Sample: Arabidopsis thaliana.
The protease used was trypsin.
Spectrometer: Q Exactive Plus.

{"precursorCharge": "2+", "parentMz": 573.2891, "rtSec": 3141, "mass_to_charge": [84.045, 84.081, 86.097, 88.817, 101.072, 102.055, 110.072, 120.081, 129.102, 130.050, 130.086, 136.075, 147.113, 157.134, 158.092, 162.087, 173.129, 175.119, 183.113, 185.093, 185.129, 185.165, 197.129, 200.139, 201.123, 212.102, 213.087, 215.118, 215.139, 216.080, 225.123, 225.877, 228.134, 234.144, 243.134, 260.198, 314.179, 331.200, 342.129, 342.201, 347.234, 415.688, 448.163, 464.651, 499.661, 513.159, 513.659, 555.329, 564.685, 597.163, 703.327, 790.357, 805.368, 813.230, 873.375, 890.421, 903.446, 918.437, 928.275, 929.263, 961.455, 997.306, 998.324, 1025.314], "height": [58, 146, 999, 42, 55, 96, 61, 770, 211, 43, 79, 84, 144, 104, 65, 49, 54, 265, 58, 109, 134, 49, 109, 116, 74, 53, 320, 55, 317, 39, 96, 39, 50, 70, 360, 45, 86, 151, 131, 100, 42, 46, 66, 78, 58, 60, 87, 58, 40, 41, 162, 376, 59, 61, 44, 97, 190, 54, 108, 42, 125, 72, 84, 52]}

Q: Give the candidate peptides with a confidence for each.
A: ELLSEENPSK
Reliability: high

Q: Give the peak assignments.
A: 84.045 = imm. E-18 | 84.081 = imm. K-17 | 86.097 = imm. L/I | 102.055 = a1 | 129.102 = y1-18 | 130.086 = y1-17 | 147.113 = y1 | 215.139 = a2 | 225.123 = b2-18 | 234.144 = y2 | 243.134 = b2 | 331.200 = y3 | 703.327 = y6 | 790.357 = y7 | 903.446 = y8

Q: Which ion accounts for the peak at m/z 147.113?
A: At m/z 147.113: y1, corresponding to the last residue (K), charge 1+.

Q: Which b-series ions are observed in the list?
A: b2.

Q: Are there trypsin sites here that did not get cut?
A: The peptide contains none.

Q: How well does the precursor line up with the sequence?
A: Theoretical m/z = 573.2879, thus error = +2.1 ppm.